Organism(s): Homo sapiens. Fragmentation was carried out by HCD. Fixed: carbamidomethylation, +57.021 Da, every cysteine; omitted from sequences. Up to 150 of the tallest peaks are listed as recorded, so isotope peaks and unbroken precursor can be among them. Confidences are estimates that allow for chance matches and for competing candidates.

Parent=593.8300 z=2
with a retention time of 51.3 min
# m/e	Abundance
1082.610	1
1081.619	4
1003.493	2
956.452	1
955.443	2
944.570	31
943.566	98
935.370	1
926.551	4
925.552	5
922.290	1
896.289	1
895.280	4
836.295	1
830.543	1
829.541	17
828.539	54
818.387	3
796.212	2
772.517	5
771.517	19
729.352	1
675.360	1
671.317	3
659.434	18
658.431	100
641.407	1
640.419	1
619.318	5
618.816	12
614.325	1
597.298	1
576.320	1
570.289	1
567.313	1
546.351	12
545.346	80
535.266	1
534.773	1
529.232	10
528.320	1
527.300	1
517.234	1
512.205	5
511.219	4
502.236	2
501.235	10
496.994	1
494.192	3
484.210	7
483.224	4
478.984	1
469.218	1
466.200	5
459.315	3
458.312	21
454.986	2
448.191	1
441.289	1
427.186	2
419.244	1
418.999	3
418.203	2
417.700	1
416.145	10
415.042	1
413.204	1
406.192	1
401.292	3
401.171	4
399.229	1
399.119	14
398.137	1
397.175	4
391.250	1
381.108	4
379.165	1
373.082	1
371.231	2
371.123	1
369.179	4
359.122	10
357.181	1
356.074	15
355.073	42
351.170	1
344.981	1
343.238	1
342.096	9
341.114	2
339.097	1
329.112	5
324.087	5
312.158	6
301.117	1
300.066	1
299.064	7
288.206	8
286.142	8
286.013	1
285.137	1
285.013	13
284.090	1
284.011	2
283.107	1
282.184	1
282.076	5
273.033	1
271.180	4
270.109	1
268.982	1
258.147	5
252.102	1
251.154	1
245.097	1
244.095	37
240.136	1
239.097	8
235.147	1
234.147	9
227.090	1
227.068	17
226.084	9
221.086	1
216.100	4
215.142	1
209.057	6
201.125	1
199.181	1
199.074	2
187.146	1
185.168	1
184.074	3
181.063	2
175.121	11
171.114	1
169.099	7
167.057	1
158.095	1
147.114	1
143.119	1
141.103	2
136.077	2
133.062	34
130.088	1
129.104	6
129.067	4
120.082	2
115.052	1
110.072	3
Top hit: DQDGLISGILR
Probability: 99%
Mods: none
Molecular formula: C50H87N15O18
Precursor error: +8.5 ppm
Bonds covered: 9 of 10
Source protein: TBC1 domain family member 15 (TBC1D15, Q8TC07)
Precursor neutral mass: 1185.645 Da
Stretches of unproven order: D1-Q2
Assignments: 175.121 [y1], 288.206 [y2], 401.292 [y3], 458.312 [y4], 545.346 [y5], 658.431 [y6], 771.517 [y7], 828.539 [y8], 943.566 [y9], 244.095 [b2], 359.122 [b3], 416.145 [b4], 529.232 [b5], 729.352 [b7], 158.095 [y1-17], 271.180 [y2-17], 441.289 [y4-17], 528.320 [y5-17], 640.419 [y6-18], 641.407 [y6-17], 925.552 [y9-18], 226.084 [b2-18], 227.068 [b2-17], 341.114 [b3-18], 342.096 [b3-17], 398.137 [b4-18], 399.119 [b4-17], 511.219 [b5-18], 512.205 [b5-17], 216.100 [a2], 501.235 [a5], 143.119 [int. GL-28], 171.114 [int. GL], 201.125 [int. IS], 240.136 [int. ISG-18], 258.147 [int. ISG], 286.142 [int. DGL], 301.117 [int. QDG], 371.231 [int. GLIS], 399.229 [int. DGLI], 227.090 [b2-18 M+1], 245.097 [b2 M+1], 459.315 [y4 M+1], 502.236 [a5 M+1], 546.351 [y5 M+1], 659.434 [y6 M+1], 772.517 [y7 M+1], 829.541 [y8 M+1], 830.543 [y8 M+2], 926.551 [y9-18 M+1], 944.570 [y9 M+1]